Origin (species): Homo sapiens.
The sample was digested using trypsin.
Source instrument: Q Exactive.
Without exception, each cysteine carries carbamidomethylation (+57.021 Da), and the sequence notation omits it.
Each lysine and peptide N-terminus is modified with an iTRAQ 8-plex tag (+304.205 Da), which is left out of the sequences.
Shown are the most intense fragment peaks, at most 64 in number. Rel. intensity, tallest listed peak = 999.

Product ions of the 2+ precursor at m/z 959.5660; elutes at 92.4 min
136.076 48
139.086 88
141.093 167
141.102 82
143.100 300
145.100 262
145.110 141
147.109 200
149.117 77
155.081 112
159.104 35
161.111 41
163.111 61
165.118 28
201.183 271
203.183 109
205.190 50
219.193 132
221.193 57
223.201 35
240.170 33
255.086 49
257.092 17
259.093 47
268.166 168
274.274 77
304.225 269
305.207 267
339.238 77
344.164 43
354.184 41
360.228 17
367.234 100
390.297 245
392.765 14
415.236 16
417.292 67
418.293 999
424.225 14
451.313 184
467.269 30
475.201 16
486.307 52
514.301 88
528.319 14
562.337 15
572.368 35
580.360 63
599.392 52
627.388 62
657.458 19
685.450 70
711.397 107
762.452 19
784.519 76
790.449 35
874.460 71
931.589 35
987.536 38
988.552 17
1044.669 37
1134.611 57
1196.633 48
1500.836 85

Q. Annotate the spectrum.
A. 451.31 y1 +K, 580.36 y2 +E, 711.40 y3 +M, 874.46 y4 +Y, 987.54 y5 +L, 1134.61 y6 +F, 1500.84 y10, 418.29 b1 +L, 572.37 b3 +PG, 685.45 b4 +L, 784.52 b5 +V, 931.59 b6 +F, 1044.67 b7 +L, 390.30 a1, 657.46 a4, 268.17 int. PGL, 360.23 int. LVF, 367.23 int. PGLV, 514.30 int. PGLVF, 136.08 Y immonium

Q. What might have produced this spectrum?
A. LPGLVFLYMEK, 0.99

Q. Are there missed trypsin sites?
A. There are none.

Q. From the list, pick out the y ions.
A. y1, y2, y3, y4, y5, y6 and y10.

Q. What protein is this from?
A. Prolargin (PRELP, P51888), residues 149 to 159.